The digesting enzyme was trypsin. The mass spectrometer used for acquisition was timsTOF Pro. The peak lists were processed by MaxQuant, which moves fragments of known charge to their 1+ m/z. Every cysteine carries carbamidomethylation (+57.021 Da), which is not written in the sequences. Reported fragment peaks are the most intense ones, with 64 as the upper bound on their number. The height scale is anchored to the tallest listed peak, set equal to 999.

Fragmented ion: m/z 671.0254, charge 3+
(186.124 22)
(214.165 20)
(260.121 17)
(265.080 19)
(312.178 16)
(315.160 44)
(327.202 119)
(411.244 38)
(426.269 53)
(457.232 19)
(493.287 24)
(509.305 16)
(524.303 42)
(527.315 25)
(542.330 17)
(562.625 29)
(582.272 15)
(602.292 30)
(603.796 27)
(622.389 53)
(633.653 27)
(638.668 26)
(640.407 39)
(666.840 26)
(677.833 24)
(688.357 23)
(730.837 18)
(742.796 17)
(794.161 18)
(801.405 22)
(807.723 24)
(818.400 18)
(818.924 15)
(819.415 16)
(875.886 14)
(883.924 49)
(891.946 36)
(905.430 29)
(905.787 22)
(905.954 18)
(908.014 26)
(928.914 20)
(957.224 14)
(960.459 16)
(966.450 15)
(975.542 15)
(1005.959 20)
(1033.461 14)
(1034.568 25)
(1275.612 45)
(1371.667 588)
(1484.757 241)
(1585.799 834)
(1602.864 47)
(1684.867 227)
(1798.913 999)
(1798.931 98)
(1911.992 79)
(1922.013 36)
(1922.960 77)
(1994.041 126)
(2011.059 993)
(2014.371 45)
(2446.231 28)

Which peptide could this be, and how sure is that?
* VINVTLPDEK(+86.04)QNYVHR (fairly high, 90%)

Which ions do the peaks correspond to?
y2 at 312.178; b3 at 327.202; y3 at 411.244; b4 at 426.269; b5-H2O at 509.305; b5 at 527.315; b6-H2O at 622.389; b6 at 640.407; y10-NH3++ at 677.833; y5 at 688.357; y10 at 1371.667; y11 at 1484.757; y12 at 1585.799; y13 at 1684.867; y14 at 1798.913; y15 at 1911.992; precursor at 2011.059

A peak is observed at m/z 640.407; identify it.
Peak at m/z 640.407, assigned b6: the first 6 residues (VINVTL), charge 1+.

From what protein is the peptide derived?
ATP-dependent RNA helicase DDX1 (Ddx1, Q91VR5), residues 587 to 602.

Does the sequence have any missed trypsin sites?
Zero missed sites.

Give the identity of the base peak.
The signal at m/z 1798.913 corresponds to y14, namely the last 14 residues (NVTLPDEKQNYVHR), charge 1+.